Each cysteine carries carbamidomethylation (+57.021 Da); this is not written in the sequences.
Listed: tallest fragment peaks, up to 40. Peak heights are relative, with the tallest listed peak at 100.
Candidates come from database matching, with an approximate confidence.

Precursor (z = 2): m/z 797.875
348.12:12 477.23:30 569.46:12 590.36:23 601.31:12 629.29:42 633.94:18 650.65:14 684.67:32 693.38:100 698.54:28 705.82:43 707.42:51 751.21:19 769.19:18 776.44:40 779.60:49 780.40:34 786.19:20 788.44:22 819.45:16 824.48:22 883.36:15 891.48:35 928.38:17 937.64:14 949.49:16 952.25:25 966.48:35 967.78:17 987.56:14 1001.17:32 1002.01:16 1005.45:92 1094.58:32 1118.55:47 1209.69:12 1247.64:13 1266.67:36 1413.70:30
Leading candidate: LAYEINDFKDGFY [99%]
Elemental formula: C76H103N15O23
Monoisotopic mass: 1593.7351 Da
Explained intensity: 54%
Protein match: Small ribosomal subunit protein bS6 (rpsF, A6QE47)
Residues: 48-60
Organism: Staphylococcus aureus
Cleavage: one end was not made by the enzyme
Stretches of unproven order: L1-A2
Labelled peaks: 348.12 = b3 | 477.23 = b4 | 590.36 = b5 | 629.29 = y5 | 633.94 = b11(2+) | 705.82 = y11(2+) | 707.42 = b12(2+) | 776.44 = y6 | 819.45 = b7 | 891.48 = y7 | 949.49 = b8-17 | 966.48 = b8 | 1005.45 = y8 | 1094.58 = b9 | 1118.55 = y9 | 1209.69 = b10 | 1247.64 = y10 | 1266.67 = b11 | 1413.70 = b12

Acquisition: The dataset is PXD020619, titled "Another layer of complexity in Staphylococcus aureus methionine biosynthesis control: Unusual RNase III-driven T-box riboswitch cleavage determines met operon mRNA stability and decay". Species: Staphylococcus aureus subsp. aureus str. Newman. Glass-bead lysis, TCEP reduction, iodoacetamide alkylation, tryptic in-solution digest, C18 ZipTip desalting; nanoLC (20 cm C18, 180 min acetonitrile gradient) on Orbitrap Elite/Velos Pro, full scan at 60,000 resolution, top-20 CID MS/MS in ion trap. Sample conditions: strain: Newman; material: cells; medium: chemically defined medium without methionine; treatment: methionine addition after methionine deprivation; dose: 10 mM methionine. enzyme=trypsin. Fragment tolerance: 0.5 m/z.